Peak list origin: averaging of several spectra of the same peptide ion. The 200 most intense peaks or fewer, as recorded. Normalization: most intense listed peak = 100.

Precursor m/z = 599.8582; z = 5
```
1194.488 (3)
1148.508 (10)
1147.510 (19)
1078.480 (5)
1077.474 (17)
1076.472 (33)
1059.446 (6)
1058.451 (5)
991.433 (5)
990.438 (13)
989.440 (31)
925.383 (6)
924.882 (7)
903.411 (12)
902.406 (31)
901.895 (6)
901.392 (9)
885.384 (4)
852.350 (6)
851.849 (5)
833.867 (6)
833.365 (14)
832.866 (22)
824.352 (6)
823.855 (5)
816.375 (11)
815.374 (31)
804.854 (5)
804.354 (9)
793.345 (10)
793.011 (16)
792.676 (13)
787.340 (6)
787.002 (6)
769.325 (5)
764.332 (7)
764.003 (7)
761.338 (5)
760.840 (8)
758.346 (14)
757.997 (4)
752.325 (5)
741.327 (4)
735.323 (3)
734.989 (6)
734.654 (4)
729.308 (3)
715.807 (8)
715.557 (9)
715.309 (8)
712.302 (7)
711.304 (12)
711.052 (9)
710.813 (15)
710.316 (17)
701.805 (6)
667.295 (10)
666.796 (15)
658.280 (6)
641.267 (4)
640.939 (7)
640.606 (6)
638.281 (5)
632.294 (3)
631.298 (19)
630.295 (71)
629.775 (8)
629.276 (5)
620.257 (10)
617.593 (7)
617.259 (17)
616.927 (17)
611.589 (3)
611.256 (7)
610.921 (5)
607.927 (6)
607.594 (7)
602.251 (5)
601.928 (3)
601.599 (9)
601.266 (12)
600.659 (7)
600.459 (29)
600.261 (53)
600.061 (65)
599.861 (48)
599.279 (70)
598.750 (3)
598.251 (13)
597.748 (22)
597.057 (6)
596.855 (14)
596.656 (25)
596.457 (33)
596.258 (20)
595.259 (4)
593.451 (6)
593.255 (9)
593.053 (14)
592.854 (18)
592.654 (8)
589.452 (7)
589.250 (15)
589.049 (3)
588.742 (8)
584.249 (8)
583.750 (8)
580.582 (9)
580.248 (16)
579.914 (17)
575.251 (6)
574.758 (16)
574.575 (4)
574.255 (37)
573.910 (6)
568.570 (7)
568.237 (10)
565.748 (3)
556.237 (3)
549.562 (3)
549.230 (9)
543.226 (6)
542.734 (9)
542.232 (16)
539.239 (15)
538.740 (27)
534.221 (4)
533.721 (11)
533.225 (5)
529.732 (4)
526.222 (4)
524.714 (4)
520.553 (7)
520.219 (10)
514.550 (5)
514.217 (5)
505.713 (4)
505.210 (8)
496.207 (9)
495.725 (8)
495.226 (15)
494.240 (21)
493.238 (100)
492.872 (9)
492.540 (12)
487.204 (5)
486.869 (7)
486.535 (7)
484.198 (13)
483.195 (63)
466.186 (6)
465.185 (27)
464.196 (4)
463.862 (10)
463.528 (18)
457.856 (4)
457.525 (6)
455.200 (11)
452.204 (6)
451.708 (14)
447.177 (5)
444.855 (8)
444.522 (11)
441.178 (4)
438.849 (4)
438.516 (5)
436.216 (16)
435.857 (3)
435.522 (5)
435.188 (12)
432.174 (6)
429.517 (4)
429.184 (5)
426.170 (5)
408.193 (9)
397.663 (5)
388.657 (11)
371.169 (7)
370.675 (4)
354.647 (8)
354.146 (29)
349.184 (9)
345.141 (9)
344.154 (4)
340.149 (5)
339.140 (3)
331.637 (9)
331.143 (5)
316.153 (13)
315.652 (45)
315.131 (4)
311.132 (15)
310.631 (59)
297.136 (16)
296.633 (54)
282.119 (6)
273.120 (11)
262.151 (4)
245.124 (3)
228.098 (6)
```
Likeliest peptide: HGSGSGHSSSQGQHGSTSGQASSSGQHGSSSR
Probability: 0.99
Modifications: none
Elemental formula: C112H175N47O51
Explained intensity: 73%
Organism: Homo sapiens
Labelled peaks:
493.238	y5
630.295	y6
600.061	p(5+) isotope
483.195	b6
310.631	b7(2+)
600.261	p(5+) 2nd isotope
599.861	p(5+)
315.652	y6(2+)
574.255	y12(2+)
596.457	p-NH3(5+)
1076.472	y11
902.406	y9
815.374	y8
989.440	y10
354.146	b8(2+)
600.459	p(5+) 3rd isotope
465.185	b6-H2O
538.740	y11(2+)
596.656	p-NH3(5+) isotope
832.866	y18(2+)
597.748	b13(2+)
494.240	y5 isotope
596.258	p-H2O(5+)
1147.510	y12
631.298	y6 isotope
463.528	b15(3+)
617.259	b20(3+) isotope
1077.474	y11 isotope
710.316	y15(2+)
616.927	b20(3+)
793.011	y25(3+) isotope
574.758	y12(2+) isotope
436.216	y4
495.226	y10(2+)
539.239	y11(2+) isotope
666.796	y14(2+)
311.132	b7(2+) isotope
710.813	y15(2+) isotope
596.855	p-NH3(5+) 2nd isotope
833.365	y18(2+) isotope
451.708	y9(2+)
598.251	b13(2+) isotope
990.438	y10 isotope
484.198	b6 isotope
792.676	y25(3+)
316.153	y6(2+) isotope
903.411	y9 isotope
492.540	b16(3+)
711.304	y15(2+) 2nd isotope
444.522	b14(3+)
388.657	b9-H2O(2+)
273.120	internal SQG
455.200	a6
533.721	b12(2+)
816.375	y8 isotope
1148.508	y12 isotope
793.345	y25(3+) 2nd isotope
667.295	y14(2+) isotope
463.862	b15(3+) isotope
620.257	b7
345.141	b8-H2O(2+)
408.193	y8(2+)
349.184	y3
496.207	b11-H2O(2+)
804.354	y17(2+)
492.872	b16(3+) isotope
901.392	y19(2+)
629.775	y13-NH3(2+)
354.647	b8(2+) isotope
760.840	y16(2+)
505.210	b11(2+)
588.742	b13-H2O(2+)
444.855	b14(3+) isotope
495.725	y10(2+) isotope
924.882	b20(2+)
617.593	b20(3+) 2nd isotope
640.939	b21(3+) isotope
371.169	y7-NH3(2+)
833.867	y18(2+) 2nd isotope
282.119	b3
901.895	y19(2+) isotope
466.186	b6-H2O isotope
452.204	y9(2+) isotope
701.805	y15-NH3(2+)
658.280	y14-NH3(2+)
852.350	b19-H2O(2+) isotope
597.057	p-NH3(5+) 3rd isotope
432.174	b10-H2O(2+)
575.251	y12(2+) 2nd isotope
824.352	y18-NH3(2+)
925.383	b20(2+) isotope
640.606	b21(3+)
1059.446	y11-NH3
734.989	y23(3+) isotope
851.849	b19-H2O(2+)
752.325	y16-NH3(2+)
991.433	y10 2nd isotope
1078.480	y11 2nd isotope
397.663	b9(2+)
804.854	y17(2+) isotope
761.338	y16(2+) isotope
426.170	b5
641.267	b21(3+) 2nd isotope
526.222	b17(3+)
734.654	y23(3+)
534.221	b12(2+) isotope
464.196	b15(3+) 2nd isotope
885.384	y9-NH3
441.178	b10(2+)
529.732	y11-H2O(2+)
262.151	y2
344.154	internal SGQA
370.675	y7-H2O(2+)
524.714	b12-H2O(2+)
505.713	b11(2+) isotope
741.327	y7-NH3
598.750	b13(2+) 2nd isotope
339.140	b4
1194.488	b13
565.748	y12-NH3(2+)
632.294	y6 2nd isotope
735.323	y23(3+) 2nd isotope
245.124	y2-NH3

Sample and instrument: Sample organism: Homo sapiens. Fragmentation used: HCD.